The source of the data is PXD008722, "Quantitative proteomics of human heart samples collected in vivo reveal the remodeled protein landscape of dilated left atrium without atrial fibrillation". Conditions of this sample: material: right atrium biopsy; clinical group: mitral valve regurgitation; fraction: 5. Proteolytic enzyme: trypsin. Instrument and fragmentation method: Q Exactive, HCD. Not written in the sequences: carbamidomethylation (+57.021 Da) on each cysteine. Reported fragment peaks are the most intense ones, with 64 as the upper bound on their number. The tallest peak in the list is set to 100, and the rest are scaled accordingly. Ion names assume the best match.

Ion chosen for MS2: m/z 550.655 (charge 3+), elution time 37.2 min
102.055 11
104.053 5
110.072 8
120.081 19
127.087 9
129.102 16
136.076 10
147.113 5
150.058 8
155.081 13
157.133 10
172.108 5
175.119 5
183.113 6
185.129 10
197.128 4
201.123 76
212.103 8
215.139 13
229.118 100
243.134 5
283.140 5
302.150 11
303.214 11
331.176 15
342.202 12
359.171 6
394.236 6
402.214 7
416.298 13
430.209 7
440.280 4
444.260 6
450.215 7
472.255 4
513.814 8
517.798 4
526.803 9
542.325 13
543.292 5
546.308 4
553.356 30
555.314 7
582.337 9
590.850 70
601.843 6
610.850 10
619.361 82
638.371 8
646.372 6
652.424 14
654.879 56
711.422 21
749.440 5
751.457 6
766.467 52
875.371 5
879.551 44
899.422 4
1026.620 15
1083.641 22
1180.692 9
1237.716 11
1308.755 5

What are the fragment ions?
y1+ +K at 147.113, y2+ +R at 303.214, y3+ +L at 416.298, y4+ +H at 553.356, y5+ +V at 652.424, y6+ +N at 766.467, y7+ +I at 879.551, y7++ at 440.280, y8+ +F at 1026.620, y8++ at 513.814, y9+ +G at 1083.641, y9++ at 542.325, y10+ +P at 1180.692, y10++ at 590.850, y11+ +G at 1237.716, y11++ at 619.361, y12+ +A at 1308.755, y12++ at 654.879, y13++ +I at 711.422, b2+ +VE at 229.118, b3+ +I at 342.202, y1-H2O+ at 129.102, y6-NH3+ at 749.440, y10-NH3++ at 582.337, y11-NH3++ at 610.850, y12-NH3++ at 646.372, a2+ at 201.123, int GP-CO at 127.087, int GP at 155.081, int IA-CO at 157.133, int IA at 185.129, int GPG at 212.103, int EI-CO at 215.139, int EI at 243.134, int AGPG at 283.140, int PGF at 302.150, int GPGF at 359.171, imm(E) at 102.055, imm(H) at 110.072, imm(F) at 120.081

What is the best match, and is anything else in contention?
VEIAGPGFINVHLRK
Confidence: firm

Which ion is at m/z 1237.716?
That peak, m/z 1237.716, is y11+: the last 11 residues (GPGFINVHLRK), charge 1+.

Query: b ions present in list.
b2 and b3.